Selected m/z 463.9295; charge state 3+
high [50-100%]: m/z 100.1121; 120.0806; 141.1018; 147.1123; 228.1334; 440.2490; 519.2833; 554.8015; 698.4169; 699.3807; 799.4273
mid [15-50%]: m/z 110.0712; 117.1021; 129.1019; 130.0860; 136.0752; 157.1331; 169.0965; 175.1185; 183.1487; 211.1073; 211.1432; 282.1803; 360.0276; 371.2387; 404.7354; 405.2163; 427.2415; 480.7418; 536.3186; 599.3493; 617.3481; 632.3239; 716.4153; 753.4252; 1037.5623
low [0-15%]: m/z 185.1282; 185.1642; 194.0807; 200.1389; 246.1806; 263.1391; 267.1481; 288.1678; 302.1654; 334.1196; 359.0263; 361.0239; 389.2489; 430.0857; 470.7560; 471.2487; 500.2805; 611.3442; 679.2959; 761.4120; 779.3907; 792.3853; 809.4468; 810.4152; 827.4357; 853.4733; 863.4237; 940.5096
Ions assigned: Imm-H 110.0712 | y1-H2O+ 129.1019 | y1-NH3+ 130.0860 | a2+ 141.1018 | y1+ 147.1123 | internal LA-CO 157.1331 | b2+ 169.0965 | internal PL-CO 183.1487 | internal LA 185.1282 | internal PL 211.1432 | y2+ 246.1806 | b3+ 282.1803 | y7++ 427.2415 | y12+++ 440.2490 | y8++ 470.7560 | y9++ 519.2833 | y10++ 554.8015 | y11++ 611.3442 | y5+ 617.3481 | y6+ 716.4153 | y7+ 853.4733 | y8+ 940.5096 | y9+ 1037.5623
Proposed sequence: APLAPSHVEELVK 99%
Modifications: none | Theoretical neutral mass: 1388.7664 Da | Precursor mass error: +0.2 ppm | Cleavages seen: 10 of 12 | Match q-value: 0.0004 | Species: Dictyostelium discoideum | Residues the ladder does not order: E9-L11

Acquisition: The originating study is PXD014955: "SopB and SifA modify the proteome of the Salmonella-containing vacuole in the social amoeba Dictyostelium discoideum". Species listed for the study: Dictyostelium discoideum and Salmonella enterica subsp. enterica serovar Typhimurium str. 14028S. Experimental condition: fraction: gel slice 3. The protease used was trypsin. The instrument was Q Exactive, and the fragmentation method was HCD.